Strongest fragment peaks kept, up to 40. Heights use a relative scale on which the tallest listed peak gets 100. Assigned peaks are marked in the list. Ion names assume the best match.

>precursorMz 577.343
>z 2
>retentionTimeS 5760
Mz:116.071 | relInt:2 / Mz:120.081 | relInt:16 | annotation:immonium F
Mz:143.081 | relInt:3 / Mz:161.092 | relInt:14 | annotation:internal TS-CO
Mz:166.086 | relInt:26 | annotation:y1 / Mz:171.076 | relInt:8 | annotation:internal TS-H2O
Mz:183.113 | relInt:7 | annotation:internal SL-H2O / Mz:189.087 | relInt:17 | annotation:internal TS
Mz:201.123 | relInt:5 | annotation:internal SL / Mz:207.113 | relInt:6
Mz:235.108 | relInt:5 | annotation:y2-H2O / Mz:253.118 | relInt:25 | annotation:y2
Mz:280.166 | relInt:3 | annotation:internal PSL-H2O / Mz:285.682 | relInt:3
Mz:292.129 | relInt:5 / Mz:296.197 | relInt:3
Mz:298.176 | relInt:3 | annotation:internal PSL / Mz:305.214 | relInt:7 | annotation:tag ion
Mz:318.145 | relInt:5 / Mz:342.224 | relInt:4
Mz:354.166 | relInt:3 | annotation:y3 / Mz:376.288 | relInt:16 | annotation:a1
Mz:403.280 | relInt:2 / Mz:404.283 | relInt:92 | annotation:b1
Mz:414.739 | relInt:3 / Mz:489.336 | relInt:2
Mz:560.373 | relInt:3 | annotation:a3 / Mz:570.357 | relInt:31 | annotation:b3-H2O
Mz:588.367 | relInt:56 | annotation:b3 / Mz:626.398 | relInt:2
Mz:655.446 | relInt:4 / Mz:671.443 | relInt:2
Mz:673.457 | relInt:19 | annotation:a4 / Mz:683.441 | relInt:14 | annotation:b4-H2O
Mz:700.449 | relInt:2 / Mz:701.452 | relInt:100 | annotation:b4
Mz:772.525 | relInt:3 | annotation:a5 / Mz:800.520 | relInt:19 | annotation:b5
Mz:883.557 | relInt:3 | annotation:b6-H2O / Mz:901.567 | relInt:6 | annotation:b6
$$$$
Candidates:
1. (tmtpro)-VPSLVTSF - secure
Modifications: a TMTpro tag on the N-terminus | Theoretical neutral mass: 1152.6715 Da | Intensity explained: 91% | Backbone bonds with an ion: 6 of 7 | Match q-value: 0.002 | From protein: Glutathione S-transferase omega-1 (Gsto1, Q9Z339) | Species: Rattus norvegicus | Neutral mass: 1152.671 Da | Specificity: one end was not made by the enzyme | Order taken from the database: P2-S3

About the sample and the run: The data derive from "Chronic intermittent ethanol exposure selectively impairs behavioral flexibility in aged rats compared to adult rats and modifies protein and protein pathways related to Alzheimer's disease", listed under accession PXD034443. The sample material stems from Rattus norvegicus. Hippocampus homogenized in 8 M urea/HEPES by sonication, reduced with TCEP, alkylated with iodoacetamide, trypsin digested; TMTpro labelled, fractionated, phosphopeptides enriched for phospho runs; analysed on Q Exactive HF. Conditions of this sample: material: hippocampus; time: aged (70 weeks old at start); tmt mix: ethanol gavage and water gavage rats; fraction: 12. Cleavage enzyme: trypsin. Data were collected on Q Exactive HF.